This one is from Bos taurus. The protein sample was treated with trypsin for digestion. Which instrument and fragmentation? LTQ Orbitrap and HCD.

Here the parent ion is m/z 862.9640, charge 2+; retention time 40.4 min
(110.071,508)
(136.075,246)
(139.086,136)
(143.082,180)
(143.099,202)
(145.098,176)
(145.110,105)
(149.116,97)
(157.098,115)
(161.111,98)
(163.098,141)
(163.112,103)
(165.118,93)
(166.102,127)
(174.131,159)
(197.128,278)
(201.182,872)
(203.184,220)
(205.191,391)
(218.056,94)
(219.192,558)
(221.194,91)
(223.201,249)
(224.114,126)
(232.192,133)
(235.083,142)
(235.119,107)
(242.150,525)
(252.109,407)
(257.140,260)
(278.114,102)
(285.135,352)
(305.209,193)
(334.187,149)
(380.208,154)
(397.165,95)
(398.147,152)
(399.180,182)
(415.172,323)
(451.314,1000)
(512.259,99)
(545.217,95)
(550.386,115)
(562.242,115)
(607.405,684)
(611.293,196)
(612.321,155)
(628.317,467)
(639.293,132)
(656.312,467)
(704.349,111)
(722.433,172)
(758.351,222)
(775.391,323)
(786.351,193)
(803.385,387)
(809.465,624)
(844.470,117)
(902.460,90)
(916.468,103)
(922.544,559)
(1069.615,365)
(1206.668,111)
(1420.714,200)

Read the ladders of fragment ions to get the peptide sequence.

For the precursor at m/z 862.9640 in charge state 2+, the neutral mass is 1723.913 Da.

y ions, from the C-terminus, starting at water plus a proton (19.018):
y1 451.314: +432.296 = K(+304.21)
y2 550.386: +99.072 = V
y3 607.405: +57.019 = G
y4 722.433: +115.028 = D
y5 809.465: +87.032 = S
y6 922.544: +113.079 = L/I
y7 1069.615: +147.071 = F
y8 1206.668: +137.053 = H
Delta (MH+ - last y): 518.25 = a gap (residues unknown)

b series, read from the N-terminus, starting from a proton (1.007):
b2 143.082: +142.075 = perhaps A + A
b3 242.150: +99.068 = V
b ion 656.312: +414.162 = a gap (residues unknown)
b ion 803.385: +147.073 = F
b ion 916.468: +113.083 = L/I

Given the precursor mass, the b ion at 242.150 and the y ion at 1206.668 break bonds that are 277.11 apart: tentatively N + Y, order unknown

The steps fix <gap 142.075>V<gap 277.11>HFLSDGVK(itraq8), where a mass stands for residues that they leave open. L is written for L/I.

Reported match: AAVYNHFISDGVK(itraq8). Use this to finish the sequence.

142.075: AA, 142.074 by calculation
277.11: YN, 277.106 by calculation
Total: 1723.920 Da calculated, 1723.913 Da from the precursor.

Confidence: secure
Assigned peaks: 451.31 is y1, 607.41 is y3, 809.47 is y5, 922.54 is y6, 242.15 is b3, 110.07 is imm H, 656.31 is b6, 628.32 is a6, 252.11 is internal NH, 803.39 is b7, 1069.62 is y7, 285.14 is internal HF, 415.17 is internal YNH, 775.39 is a7, 257.14 is internal HF-CO, 136.08 is imm Y, 786.35 is b7-NH3, 305.21 is cleaved tag, 143.08 is b2, 722.43 is y4, 639.29 is b6-NH3, 224.11 is internal NH-CO, 157.10 is internal GV, 550.39 is y2, 562.24 is internal YNHF, 1206.67 is y8, 916.47 is b8, 278.11 is internal YN, 512.26 is internal NHFI